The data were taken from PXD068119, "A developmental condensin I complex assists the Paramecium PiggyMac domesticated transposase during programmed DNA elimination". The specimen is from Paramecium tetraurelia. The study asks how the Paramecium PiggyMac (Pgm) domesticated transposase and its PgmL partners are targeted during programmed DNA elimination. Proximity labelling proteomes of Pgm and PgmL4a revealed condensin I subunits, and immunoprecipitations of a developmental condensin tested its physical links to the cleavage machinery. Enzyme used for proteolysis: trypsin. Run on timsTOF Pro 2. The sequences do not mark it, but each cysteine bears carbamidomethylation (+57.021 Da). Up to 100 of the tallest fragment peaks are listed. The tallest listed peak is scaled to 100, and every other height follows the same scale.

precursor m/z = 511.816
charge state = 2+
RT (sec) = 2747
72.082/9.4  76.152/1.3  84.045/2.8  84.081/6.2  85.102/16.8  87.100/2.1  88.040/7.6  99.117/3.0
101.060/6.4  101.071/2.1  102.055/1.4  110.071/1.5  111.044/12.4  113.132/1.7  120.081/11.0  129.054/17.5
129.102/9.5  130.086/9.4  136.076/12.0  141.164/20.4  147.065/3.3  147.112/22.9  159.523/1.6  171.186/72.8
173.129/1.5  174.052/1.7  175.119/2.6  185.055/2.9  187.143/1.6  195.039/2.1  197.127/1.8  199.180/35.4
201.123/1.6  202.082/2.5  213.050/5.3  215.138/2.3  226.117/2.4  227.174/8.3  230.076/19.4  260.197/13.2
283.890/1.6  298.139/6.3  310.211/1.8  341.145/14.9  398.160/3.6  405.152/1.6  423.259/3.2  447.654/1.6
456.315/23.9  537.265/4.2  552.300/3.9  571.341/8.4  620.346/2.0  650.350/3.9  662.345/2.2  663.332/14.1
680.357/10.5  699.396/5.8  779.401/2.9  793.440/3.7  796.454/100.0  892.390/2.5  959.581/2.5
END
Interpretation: LLPQDPVLK (prob. 0.99)
Modified residues: none
Explained intensity: 50%
Backbone bonds with an ion: 6 of 8
Measured neutral mass: 1021.617 Da
Fragment ions: y_7 at 796.454; a_2 at 199.180; y_4 at 456.315; y_1 at 147.112; int(PQD) at 341.145; y_2 at 260.197; y_1-H2O at 129.102; Imm-V at 72.082; y_1-NH3 at 130.086; y_5 at 571.341; b_2 at 227.174; Imm-D at 88.040; Imm-K-NH3 at 84.081; y_6 at 699.396; int(PQDPV) at 537.265; int(PQDPVL) at 650.350; Imm-Q-NH3 at 84.045; int(PQ) at 226.117; Imm-Q at 101.071; int(PVL) at 310.211; int(PV) at 197.127
Probable second peptide in the scan: DNIQEYLK (2+), giving b_2 at 230.076; y_3 at 423.259; y_4 at 552.300; y_5 at 680.357; y_6 at 793.440